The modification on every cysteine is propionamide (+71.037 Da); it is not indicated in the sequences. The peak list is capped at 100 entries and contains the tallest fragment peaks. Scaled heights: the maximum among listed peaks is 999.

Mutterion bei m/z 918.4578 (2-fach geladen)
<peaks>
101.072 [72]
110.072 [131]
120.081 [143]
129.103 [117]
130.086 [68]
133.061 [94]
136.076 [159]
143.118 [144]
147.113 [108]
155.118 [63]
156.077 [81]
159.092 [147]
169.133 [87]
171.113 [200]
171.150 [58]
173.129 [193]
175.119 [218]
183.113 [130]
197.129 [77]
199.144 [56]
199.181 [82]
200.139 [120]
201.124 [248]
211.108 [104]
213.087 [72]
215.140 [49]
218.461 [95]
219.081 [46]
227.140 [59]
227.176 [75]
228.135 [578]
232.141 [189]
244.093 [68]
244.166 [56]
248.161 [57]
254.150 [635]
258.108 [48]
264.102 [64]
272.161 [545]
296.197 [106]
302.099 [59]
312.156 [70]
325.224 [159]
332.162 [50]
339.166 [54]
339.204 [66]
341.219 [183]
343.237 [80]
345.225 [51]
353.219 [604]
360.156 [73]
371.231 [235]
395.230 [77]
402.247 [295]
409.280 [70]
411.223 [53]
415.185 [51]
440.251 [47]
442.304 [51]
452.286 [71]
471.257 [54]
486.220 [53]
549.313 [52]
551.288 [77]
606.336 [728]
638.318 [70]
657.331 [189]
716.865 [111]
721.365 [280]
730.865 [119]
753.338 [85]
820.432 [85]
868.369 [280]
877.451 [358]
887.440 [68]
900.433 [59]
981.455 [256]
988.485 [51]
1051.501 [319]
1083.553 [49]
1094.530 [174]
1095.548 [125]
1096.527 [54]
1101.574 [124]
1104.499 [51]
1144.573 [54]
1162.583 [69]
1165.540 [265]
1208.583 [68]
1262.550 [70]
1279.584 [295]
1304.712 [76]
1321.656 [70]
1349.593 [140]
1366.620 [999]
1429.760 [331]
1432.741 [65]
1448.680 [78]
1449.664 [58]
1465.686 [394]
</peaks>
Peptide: GLTVVSNNCGVDGFGLGR (confidence 0.99)
PTMs: only the fixed ones | Elemental formula: C77H126N24O26S | Calculated mass: 1834.8996 Da | Error: +0.8 ppm | Bond coverage: 16 of 17 | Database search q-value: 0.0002 | Residues whose order the peaks leave open: G1-L2
Assignments:
120.081 → imm(F)
143.118 → a2
171.113 → b2
171.150 → int. VV-CO
173.129 → int. TV-CO
175.119 → y1
183.113 → int. TV-H2O
197.129 → int. LT-H2O
199.144 → int. VV
201.124 → int. TV
215.140 → int. LT
228.135 → int. GLG
232.141 → y2
244.166 → a3
254.150 → b3-H2O
272.161 → b3
343.237 → a4
345.225 → y3
353.219 → b4-H2O
371.231 → b4
402.247 → y4
452.286 → b5-H2O
549.313 → y5
606.336 → y6
721.365 → y7
820.432 → y8
877.451 → y9
1051.501 → y10
1165.540 → y11
1262.550 → y12-NH3
1279.584 → y12
1349.593 → y13-NH3
1366.620 → y13
1465.686 → y14

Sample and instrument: The peptides come from proteins digested with trypsin. The experiment used Q Exactive as its mass spectrometer.